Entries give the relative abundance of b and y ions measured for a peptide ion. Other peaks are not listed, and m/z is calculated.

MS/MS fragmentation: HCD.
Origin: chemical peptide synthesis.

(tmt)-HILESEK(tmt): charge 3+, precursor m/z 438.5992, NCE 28
184.1182 : 3 <b1++>
240.6602 : 17 <b2++>
253.1628 : 1 <y2++>
296.6788 : 5 <y3++>
297.2023 : 24 <b3++>
361.7236 : 38 <b4++>
367.2291 : 82 <b1+>
376.2757 : 55 <y1+>
405.2396 : 11 <b5++>
417.7422 : 1 <y5++>
469.7609 : 2 <b6++>
480.3132 : 100 <b2+>
505.3183 : 29 <y2+>
592.3503 : 76 <y3+>
593.3973 : 23 <b3+>
721.3929 : 49 <y4+>
809.4719 : 2 <b5+>
834.4770 : 4 <y5+>

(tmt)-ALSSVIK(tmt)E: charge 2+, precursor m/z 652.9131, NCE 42
301.2073 : 100 <b1+>
359.2390 : 1 <y4++>
414.2914 : 46 <b2+>
501.3234 : 37 <b3+>
505.3183 : 55 <y2+>
579.3865 : 16 <b7++>
588.3555 : 72 <b4+>
618.4024 : 40 <y3+>
687.4238 : 61 <b5+>
717.4708 : 10 <y4+>
800.5079 : 27 <b6+>
804.5028 : 13 <y5+>
891.5349 : 23 <y6+>
1004.6190 : 15 <y7+>

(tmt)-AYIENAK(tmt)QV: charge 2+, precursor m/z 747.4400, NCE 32
301.2073 : 88 <b1+>
464.2707 : 67 <b2+>
577.3547 : 46 <b3+>
603.4027 : 27 <y3+>
624.8713 : 86 <b7++>
674.4398 : 29 <y4+>
688.9006 : 100 <b8++>
706.3973 : 43 <b4+>
788.4828 : 39 <y5+>
820.4402 : 18 <b5+>
891.4774 : 30 <b6+>
917.5254 : 47 <y6+>
1030.6094 : 28 <y7+>
1193.6727 : 42 <y8+>

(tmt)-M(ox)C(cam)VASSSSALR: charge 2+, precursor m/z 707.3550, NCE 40
175.1190 : 100 <y1+>
288.2030 : 7 <y2+>
359.2401 : 7 <y3+>
377.2056 : 7 <b1+>
446.2722 : 6 <y4+>
533.3042 : 6 <y5+>
537.2363 : 5 <b2+>
620.3362 : 9 <y6+>
636.3047 : 5 <b3+>
778.4053 : 21 <y8+>
794.3738 : 2 <b5+>
877.4738 : 25 <y9+>
1037.5044 : 16 <y10+>
1055.4698 : 2 <b8+>

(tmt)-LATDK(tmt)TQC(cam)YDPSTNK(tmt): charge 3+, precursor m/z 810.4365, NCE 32
343.2543 : 8 <b1+>
376.2757 : 12 <y1+>
388.2292 : 3 <y5++>
414.2914 : 4 <b2+>
490.3187 : 4 <y2+>
494.3156 : 2 <b5++>
515.3391 : 1 <b3+>
544.8394 : 4 <b6++>
591.3663 : 4 <y3+>
608.8687 : 7 <b7++>
630.3660 : 16 <b4+>
678.3984 : 3 <y4+>
688.8840 : 9 <b8++>
770.4157 : 6 <b9++>
775.4511 : 73 <y5+>
827.9292 : 100 <b10++>
876.4556 : 1 <b11++>
890.4781 : 6 <y6+>
900.4717 : 14 <y11++>
919.9716 : 1 <b12++>
957.9852 : 1 <y12++>
1008.5090 : 4 <y13++>
1027.5168 : 3 <b14++>
1044.0276 : 9 <y14++>
1053.5414 : 3 <y7+>
1213.5720 : 3 <y8+>
1442.6783 : 1 <y10+>
1654.8511 : 4 <b10+>

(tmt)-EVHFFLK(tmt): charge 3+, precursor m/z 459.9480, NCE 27
298.1737 : 100 <b3++>
318.7177 : 2 <y3++>
359.2128 : 5 <b1+>
371.7079 : 48 <b4++>
376.2757 : 23 <y1+>
392.2520 : 3 <y4++>
445.2421 : 12 <b5++>
458.2812 : 9 <b2+>
489.3598 : 23 <y2+>
501.7841 : 1 <b6++>
595.3401 : 15 <b3+>
636.4282 : 16 <y3+>
742.4086 : 1 <b4+>
783.4966 : 3 <y4+>

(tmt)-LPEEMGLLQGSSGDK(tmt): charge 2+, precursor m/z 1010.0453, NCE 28
343.2543 : 100 <b1+>
376.2757 : 56 <y1+>
569.3496 : 6 <b3+>
698.3922 : 12 <b4+>
779.4097 : 19 <y6+>
829.4327 : 6 <b5+>
838.9218 : 25 <y14++>
907.4683 : 12 <y7+>
999.5382 : 6 <b7+>
1020.5523 : 6 <y8+>

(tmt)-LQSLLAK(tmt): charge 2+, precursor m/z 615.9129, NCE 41
343.2543 : 100 <b1+>
376.2757 : 97 <y1+>
447.3128 : 95 <y2+>
471.3128 : 69 <b2+>
558.3448 : 86 <b3+>
560.3969 : 68 <y3+>
671.4290 : 88 <b4+>
673.4810 : 26 <y4+>
760.5130 : 51 <y5+>
784.5130 : 71 <b5+>
855.5501 : 36 <b6+>
888.5716 : 37 <y6+>

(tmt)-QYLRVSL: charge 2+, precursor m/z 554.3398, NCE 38
132.1019 : 16 <y1+>
219.1339 : 44 <y2+>
318.2024 : 5 <y3+>
358.2288 : 60 <b1+>
395.7423 : 100 <b4++>
445.2765 : 13 <b5++>
474.3035 : 13 <y4+>
488.7925 : 42 <b6++>
521.2921 : 80 <b2+>
587.3875 : 9 <y5+>
634.3762 : 37 <b3+>
750.4509 : 30 <y6+>